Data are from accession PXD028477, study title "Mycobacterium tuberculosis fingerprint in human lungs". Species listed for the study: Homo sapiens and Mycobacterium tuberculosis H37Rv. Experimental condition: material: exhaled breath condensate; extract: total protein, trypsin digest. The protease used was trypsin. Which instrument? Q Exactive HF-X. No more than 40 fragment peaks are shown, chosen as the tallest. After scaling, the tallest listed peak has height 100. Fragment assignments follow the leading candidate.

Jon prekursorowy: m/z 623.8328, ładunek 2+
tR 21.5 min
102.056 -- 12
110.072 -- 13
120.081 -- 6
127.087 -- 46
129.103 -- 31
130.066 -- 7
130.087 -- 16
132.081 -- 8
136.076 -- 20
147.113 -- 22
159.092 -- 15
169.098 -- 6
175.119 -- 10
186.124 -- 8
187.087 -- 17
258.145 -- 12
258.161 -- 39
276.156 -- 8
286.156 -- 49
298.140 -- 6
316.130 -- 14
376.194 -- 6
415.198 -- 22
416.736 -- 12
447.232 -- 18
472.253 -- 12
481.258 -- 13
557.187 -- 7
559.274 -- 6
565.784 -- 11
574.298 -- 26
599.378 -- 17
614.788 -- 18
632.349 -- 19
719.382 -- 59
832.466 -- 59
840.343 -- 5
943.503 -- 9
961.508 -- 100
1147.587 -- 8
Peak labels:
ion	m/z
y1 +R	175.119
y3 +NS	376.194
y4 +A	447.232
y5 +K[Carbamidomethyl]	632.349
y6 +S	719.382
y7 +L	832.466
y7 2+	416.736
y8 +E	961.508
y8 2+	481.258
y9 +W	1147.587
y9 2+	574.298
b2 +VW	286.156
b3 +E	415.198
y8-H2O	943.503
y8-H2O 2+	472.253
y9-NH3 2+	565.784
a2	258.161
internal WE	316.130
imm E	102.056
imm W	159.092
Proposed sequence: VWELSK[Carbamidomethyl]ANSR
Match confidence: strong, 90%
Elemental formula: C54H87N17O17
Monoisotopic mass: 1245.6466 Da
Mass error: +3.6 ppm
Matched intensity: 65%
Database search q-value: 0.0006
From protein: Antithrombin-III (SERPINC1, P01008)
Residues: 80-89